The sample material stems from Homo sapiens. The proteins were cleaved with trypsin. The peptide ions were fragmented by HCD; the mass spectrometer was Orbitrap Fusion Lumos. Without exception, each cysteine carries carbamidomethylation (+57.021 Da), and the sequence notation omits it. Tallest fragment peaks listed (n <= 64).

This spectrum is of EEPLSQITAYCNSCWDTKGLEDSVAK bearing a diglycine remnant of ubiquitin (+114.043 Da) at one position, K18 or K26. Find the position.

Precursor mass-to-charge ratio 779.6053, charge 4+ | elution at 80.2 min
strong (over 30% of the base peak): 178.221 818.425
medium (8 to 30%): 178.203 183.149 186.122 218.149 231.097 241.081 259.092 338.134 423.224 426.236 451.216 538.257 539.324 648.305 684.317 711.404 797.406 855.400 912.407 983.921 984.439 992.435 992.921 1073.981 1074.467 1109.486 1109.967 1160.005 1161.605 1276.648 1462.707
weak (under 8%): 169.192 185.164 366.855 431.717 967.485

The observation of y(2) at 218.149 and y(8) at 818.425 is consistent with K18 and inconsistent with K26. The modified residue is K18: EEPLSQITAYCNSCWDTK(+114.04)GLEDSVAK.

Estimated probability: 99%
Peak annotations: 218.149 [y(2)], 818.425 [y(8)], 1161.605 [y(10)], 1276.648 [y(11)], 1462.707 [y(12)], 855.400 [y(14)^2], 912.407 [y(15)^2], 992.435 [y(16)^2], 1073.981 [y(17)^2], 1109.486 [y(18)^2], 1160.005 [y(19)^2], 259.092 [b(2)], 684.317 [b(6)], 797.406 [b(7)], 983.921 [y(16)-NH3^2], 241.081 [b(2)-H2O], 338.134 [b(3)-H2O], 451.216 [b(4)-H2O], 538.257 [b(5)-H2O], 231.097 [a(2)], 426.236 [int(PLSQ)]